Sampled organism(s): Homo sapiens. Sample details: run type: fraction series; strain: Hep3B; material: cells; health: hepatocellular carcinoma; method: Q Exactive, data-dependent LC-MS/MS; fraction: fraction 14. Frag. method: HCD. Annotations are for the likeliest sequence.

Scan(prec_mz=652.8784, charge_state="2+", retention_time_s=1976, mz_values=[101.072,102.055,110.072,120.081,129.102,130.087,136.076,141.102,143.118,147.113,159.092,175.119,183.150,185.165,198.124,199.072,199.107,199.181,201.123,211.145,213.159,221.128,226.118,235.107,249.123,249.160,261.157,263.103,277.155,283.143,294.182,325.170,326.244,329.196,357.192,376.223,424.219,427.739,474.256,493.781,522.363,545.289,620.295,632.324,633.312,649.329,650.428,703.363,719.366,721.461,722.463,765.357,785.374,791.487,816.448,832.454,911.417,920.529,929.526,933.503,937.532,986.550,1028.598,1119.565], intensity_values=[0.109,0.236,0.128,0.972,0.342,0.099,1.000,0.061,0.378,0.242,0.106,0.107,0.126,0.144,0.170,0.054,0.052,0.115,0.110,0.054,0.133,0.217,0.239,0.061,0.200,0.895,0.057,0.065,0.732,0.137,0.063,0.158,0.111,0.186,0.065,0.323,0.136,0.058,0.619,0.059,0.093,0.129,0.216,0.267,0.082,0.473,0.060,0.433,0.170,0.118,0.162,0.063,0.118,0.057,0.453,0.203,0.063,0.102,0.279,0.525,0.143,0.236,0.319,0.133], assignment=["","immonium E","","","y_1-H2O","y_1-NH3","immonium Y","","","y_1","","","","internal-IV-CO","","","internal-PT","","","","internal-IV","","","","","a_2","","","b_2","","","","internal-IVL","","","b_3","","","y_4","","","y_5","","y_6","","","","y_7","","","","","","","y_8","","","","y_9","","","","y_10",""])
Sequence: YIVLLASAPTEK
Probability correct: 0.99
Elemental formula: C61H101N13O18
Mass error: +2.7 ppm
Explained intensity: 49%
Backbone bonds with an ion: 8 of 11
From protein: Poly(A) polymerase alpha (PAPOLA, P51003)
Measured neutral mass: 1303.742 Da